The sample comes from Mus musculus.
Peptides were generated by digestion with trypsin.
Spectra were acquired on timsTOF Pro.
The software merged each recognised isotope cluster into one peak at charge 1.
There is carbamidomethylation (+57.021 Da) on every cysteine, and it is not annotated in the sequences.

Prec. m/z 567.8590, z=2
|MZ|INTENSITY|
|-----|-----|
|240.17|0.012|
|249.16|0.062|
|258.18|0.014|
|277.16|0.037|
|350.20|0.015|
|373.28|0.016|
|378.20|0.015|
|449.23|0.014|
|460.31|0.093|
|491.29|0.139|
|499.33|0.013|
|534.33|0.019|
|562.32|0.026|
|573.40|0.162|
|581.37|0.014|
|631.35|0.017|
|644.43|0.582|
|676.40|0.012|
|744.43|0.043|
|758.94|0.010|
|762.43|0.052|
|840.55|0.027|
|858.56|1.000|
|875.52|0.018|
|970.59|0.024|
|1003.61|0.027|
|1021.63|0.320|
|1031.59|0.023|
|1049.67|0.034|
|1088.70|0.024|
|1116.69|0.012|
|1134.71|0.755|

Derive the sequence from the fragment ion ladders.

The precursor, m/z 567.8590 with charge state 2+, has neutral mass 1133.703 Da.

y-ion ladder, read starting at the C-terminus, from H2O plus a proton (19.018):
y? 373.28: +354.26 = an open gap
y? 460.31: +87.03 = S
y? 573.40: +113.09 = L/I
y? 644.43: +71.03 = A
y? 858.56: +214.13 = a gap that fits L/I + T (order open)
y? 1021.63: +163.07 = Y
Mass difference, last y ion to MH+: 113.08 = L/I

Stepping through the b ions from the N-terminus, beginning from a proton (1.007):
b2 277.16: +276.15 = a gap that fits L/I + Y (order open)
b? 491.29: +214.13 = a gap that fits L/I + T (order open)
b? 562.32: +71.03 = A
b? 762.43: +200.11 = a gap that fits L/I + S, or T + V (order open)
b? 875.52: +113.09 = L/I
(MH+ - H2O) less the final b ion: 241.18 = a gap that fits K + L/I (order open)

Result: LY[gap 214.13]ALSL[gap 241.18], incomplete where a mass is shown. L = Leu or Ile.

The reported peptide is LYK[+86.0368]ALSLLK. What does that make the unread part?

The gap of 214.13 is K[+86.0368], calculated 214.132.
The gap of 241.18 is LK, calculated 241.179.
The whole peptide comes to 1133.706 Da, against 1133.703 measured.

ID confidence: 90%
Fragment assignments: {"a2": 249.16, "b2": 277.16, "internal YK[+86.0368]-CO": 350.20, "y3": 373.28, "internal YK[+86.0368]": 378.20, "y4": 460.31, "b3": 491.29, "b4": 562.32, "y5": 573.40, "y6": 644.43, "b6-H2O": 744.43, "b6": 762.43, "y7-H2O": 840.55, "y7": 858.56, "b7": 875.52, "b8-H2O": 970.59, "y8-H2O": 1003.61, "y8": 1021.63, "precursor": 1134.71}